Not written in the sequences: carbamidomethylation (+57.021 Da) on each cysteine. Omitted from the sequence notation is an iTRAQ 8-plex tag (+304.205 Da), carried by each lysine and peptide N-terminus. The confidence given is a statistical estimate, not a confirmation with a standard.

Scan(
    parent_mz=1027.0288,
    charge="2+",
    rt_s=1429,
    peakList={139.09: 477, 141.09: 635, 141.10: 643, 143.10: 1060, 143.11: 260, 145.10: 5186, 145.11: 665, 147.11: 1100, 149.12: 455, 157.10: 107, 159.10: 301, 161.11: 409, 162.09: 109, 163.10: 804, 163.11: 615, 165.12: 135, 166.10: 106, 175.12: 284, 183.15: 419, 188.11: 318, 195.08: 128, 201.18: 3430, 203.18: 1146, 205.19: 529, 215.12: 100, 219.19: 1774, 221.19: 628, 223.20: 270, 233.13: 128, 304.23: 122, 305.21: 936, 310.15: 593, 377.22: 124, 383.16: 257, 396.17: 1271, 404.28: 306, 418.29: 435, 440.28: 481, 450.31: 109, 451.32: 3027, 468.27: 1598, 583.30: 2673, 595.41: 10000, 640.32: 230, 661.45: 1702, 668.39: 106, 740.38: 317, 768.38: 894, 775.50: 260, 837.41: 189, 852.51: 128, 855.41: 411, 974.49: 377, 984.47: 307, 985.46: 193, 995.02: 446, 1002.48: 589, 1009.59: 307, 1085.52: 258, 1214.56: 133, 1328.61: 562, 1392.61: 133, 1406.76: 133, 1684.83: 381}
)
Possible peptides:
1) YN[Deamidated]GQSFM[Oxidation]ENPIK (prob. 0.99)
PTMs: deamidation on N2 and oxidation on M7
Chemical formula: C77[13C]14H141N21[15N]2O28S
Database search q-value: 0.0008
Observed mass: 2052.043 Da
Assignments:
451.32 → y1
583.30 → b2
661.45 → y3
468.27 → b1
305.21 → tag ion
768.38 → b4
1002.48 → b6
1328.61 → b9-CH4SO
440.28 → a1
995.02 → prec-CH4SO++
855.41 → b5
974.49 → a6
740.38 → a4
984.47 → b6-H2O
775.50 → y4
1085.52 → b7-CH4SO
640.32 → b3
985.46 → b6-NH3
837.41 → b5-H2O
1392.61 → b9
1214.56 → b8-CH4SO
1406.76 → y10-CH4SO

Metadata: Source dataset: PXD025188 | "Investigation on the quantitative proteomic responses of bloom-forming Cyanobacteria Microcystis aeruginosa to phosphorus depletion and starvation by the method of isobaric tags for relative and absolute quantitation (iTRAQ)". The analysed material came from Microcystis aeruginosa. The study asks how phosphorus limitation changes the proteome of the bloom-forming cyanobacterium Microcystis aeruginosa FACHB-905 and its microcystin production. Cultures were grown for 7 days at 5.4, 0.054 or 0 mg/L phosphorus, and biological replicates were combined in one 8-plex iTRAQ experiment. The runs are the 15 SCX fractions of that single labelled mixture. Conditions of this sample: strain: FACHB-905; material: cells; medium: BG-11 with varied phosphorus; time: 7 days; mixed conditions: phosphorus 5.4 mg/L (2 replicates), 0.054 mg/L (3 replicates), 0 mg/L (3 replicates); fraction: SCX fraction 6. Digestion protease: trypsin. Fragment spectra were generated by HCD and measured on Q Exactive HF.